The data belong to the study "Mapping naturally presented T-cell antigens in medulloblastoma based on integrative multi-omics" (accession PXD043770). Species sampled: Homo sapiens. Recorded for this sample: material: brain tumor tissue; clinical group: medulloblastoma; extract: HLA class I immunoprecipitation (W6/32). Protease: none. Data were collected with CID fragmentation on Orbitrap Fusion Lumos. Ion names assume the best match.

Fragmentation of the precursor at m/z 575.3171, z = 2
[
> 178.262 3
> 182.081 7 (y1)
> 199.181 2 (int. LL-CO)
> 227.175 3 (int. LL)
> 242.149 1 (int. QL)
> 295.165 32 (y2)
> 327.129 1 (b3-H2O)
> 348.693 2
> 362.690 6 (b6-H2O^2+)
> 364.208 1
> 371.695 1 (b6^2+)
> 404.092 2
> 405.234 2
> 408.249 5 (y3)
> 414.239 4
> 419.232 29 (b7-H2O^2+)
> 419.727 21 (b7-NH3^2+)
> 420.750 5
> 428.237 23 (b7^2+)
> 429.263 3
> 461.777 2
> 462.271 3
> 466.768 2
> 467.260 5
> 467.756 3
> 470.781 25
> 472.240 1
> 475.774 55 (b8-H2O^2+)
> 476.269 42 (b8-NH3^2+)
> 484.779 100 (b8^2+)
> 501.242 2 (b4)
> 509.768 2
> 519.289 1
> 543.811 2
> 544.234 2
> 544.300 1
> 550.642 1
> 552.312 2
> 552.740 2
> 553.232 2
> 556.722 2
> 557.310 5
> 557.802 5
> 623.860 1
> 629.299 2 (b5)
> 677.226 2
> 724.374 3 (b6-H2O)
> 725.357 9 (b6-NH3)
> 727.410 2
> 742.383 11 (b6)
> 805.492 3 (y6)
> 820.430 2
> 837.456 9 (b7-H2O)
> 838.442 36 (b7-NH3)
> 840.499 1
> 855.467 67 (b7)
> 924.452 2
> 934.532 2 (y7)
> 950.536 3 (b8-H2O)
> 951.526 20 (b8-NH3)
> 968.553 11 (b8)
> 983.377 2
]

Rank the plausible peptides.
QSERQLLLY - almost certain

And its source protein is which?
Coronin-7 (CORO7, P57737), residues 704 to 712.

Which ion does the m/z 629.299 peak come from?
That peak, m/z 629.299, is b5: the first 5 residues (QSERQ), charge 1+.

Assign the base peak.
The ion observed at m/z 484.779 is b8^2+. It represents the first 8 residues (QSERQLLL), charge 2+.

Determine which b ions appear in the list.
b4, b5, b6, b7 and b8.